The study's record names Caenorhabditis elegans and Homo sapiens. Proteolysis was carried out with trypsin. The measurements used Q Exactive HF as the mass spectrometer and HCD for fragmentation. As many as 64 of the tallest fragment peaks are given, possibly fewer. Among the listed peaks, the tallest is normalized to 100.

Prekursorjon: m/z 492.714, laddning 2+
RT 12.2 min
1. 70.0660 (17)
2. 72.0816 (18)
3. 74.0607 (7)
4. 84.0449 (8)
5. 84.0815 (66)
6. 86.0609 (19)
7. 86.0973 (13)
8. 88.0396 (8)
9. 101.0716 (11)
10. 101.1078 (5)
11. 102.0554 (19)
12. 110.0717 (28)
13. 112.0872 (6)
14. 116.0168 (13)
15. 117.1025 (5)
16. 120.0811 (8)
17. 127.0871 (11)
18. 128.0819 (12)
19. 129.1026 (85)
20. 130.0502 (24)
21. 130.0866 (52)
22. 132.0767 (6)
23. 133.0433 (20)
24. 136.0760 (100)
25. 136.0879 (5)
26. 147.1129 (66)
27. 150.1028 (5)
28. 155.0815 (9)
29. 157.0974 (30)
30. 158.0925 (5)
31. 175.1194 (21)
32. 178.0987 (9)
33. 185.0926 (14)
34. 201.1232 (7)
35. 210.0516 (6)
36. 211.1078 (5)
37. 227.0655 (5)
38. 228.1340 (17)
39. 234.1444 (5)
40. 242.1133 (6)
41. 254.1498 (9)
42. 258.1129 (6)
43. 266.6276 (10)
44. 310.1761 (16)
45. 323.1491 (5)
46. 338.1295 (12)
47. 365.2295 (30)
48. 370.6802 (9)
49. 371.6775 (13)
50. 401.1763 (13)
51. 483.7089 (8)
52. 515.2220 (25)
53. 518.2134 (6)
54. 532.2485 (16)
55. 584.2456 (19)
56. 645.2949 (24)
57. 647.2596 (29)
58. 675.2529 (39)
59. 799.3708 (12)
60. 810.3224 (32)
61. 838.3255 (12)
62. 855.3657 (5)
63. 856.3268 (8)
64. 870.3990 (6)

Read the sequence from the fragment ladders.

The precursor sits at m/z 492.714 with charge 2+, so the neutral mass is 983.413 Da.

y-ion series, C-terminus onward, starting at 19.018 (water plus a proton):
y1 147.1129: +128.0951 = K
y2 310.1761: +163.0632 = Y
y4 584.2456: +274.0695 = a mass that would fit C(+57.02) + N
What remains between the final y ion and the whole peptide (MH+)? 400.18 = residues not identified by this step

From a start of one proton (1.007), the b ions read from the N-terminal end:
b1 130.0502: +129.0429 = tentatively E
b3 401.1763: +271.1261 = a mass that would fit D + R
b4 515.2220: +114.0457 = N
b5 675.2529: +160.0309 = C(+57.02)
b6 838.3255: +163.0726 = Y
Last b -> MH+ - H2O (whole peptide): 128.08 = K

Together the steps give [129.0429 Da][271.1261 Da]NC(cam)YK, with each open stretch written as its mass.

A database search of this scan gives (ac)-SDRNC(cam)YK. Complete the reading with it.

129.0429 = (ac)-S (calculated 129.043)
271.1261 = DR (calculated 271.128)
Whole peptide: calculated 983.413 Da, measured 983.413.

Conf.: confident
Fragment annotation:
  147.1129 y1+
  310.1761 y2+
  584.2456 y4+
  370.6802 y5++
  130.0502 b1+
  401.1763 b3+
  515.2220 b4+
  258.1129 b4++
  675.2529 b5+
  338.1295 b5++
  838.3255 b6+
  129.1026 y1-H2O+
  130.0866 y1-NH3+
  227.0655 b2-H2O+
  102.0554 a1+
  647.2596 a5+
  810.3224 a6+
  483.7089 precursor-H2O++
  84.0815 imm(K-NH3)
  88.0396 imm(D)
  101.1078 imm(K)
  112.0872 imm(R-NH3)
  133.0433 imm(C(cam))
  136.0760 imm(Y)